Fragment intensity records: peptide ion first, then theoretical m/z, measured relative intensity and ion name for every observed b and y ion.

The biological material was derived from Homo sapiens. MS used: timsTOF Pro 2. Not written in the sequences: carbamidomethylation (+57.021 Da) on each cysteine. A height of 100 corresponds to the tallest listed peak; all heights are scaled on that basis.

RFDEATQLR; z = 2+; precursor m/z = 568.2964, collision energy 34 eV
peak 288.203 19 y2
peak 304.177 34 b2
peak 416.262 16 y3
peak 419.204 76 b3
peak 517.309 32 y4
peak 548.246 84 b4
peak 588.346 39 y5
peak 619.283 58 b5
peak 717.389 100 y6
peak 720.331 37 b6
peak 832.416 23 y7
peak 848.390 24 b7
peak 961.474 35 b8
peak 979.484 52 y8

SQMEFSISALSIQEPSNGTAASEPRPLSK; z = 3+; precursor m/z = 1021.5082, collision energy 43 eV
peak 347.138 36 b3
peak 476.181 77 b4
peak 623.249 73 b5
peak 710.281 62 b6
peak 756.394 67 y15²⁺
peak 826.478 16 y7
peak 985.003 76 y19²⁺
peak 1120.579 54 y22²⁺
peak 1220.638 56 y24²⁺
peak 1294.172 70 y25²⁺
peak 1294.635 100 b12
peak 1327.696 22 y13
peak 1424.213 54 y27²⁺
peak 1511.781 42 y15
peak 1551.736 57 b14

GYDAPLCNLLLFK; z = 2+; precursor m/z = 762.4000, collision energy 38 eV
peak 294.181 36 y2
peak 336.119 100 b3
peak 407.156 34 b4
peak 407.265 64 y3
peak 504.209 34 b5
peak 520.349 6 y4
peak 633.433 43 y5
peak 747.476 30 y6
peak 907.507 6 y7
peak 1004.451 17 b9
peak 1020.591 41 y8
peak 1117.644 30 y9
peak 1188.681 39 y10